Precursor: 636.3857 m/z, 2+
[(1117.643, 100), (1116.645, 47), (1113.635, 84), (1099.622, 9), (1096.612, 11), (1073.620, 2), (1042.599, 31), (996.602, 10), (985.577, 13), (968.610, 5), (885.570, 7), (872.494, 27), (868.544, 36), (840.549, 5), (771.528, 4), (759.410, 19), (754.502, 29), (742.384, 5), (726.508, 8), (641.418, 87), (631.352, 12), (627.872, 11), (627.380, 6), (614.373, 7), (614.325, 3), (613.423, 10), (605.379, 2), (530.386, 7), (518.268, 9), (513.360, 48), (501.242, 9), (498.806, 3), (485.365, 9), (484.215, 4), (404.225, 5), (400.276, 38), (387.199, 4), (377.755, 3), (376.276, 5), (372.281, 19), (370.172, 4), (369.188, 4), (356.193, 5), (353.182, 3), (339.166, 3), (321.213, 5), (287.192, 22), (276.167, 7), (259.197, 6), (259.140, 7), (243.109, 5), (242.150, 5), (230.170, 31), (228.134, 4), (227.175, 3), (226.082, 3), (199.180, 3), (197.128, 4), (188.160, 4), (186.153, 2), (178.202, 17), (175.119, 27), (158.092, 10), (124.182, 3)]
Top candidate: [+229.1629]-GLLQLNQTR, 0.99
Mods: a TMT 6/10/11-plex tag on the N-terminus
Error: +0.6 ppm
Cleavages seen: 8 of 8
Taxon: Mus musculus
Interpreted peaks:
mz,ion
158.092,y(1)-NH3
175.119,y(1)
199.180,int LL-CO
227.175,int LL
228.134,int LN
230.170,tag ion
242.150,int LQ
243.109,int NQ
259.140,y(2)-NH3
259.197,a(1)
276.167,y(2)
287.192,b(1)
356.193,int QLN
372.281,a(2)
387.199,y(3)-NH3
400.276,b(2)
404.225,y(3)
485.365,a(3)
501.242,y(4)-NH3
513.360,b(3)
518.268,y(4)
613.423,a(4)
614.325,y(5)-NH3
627.380,p-H2O 2+
627.872,p-NH3 2+
631.352,y(5)
641.418,b(4)
726.508,a(5)
742.384,y(6)-NH3
754.502,b(5)
759.410,y(6)
840.549,a(6)
868.544,b(6)
872.494,y(7)
968.610,a(7)
985.577,y(8)
996.602,b(7)

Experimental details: Sample organism: Mus musculus. The sample: run type: fraction series; material: liver; genotype: Hlcs floxed; time: 24 h fasted; tmt mix: eGFP-injected control and iCre-injected Hlcs liver knockout; fraction: 10. The peptides result from digestion with trypsin. Acquisition: HCD on Orbitrap Fusion Lumos.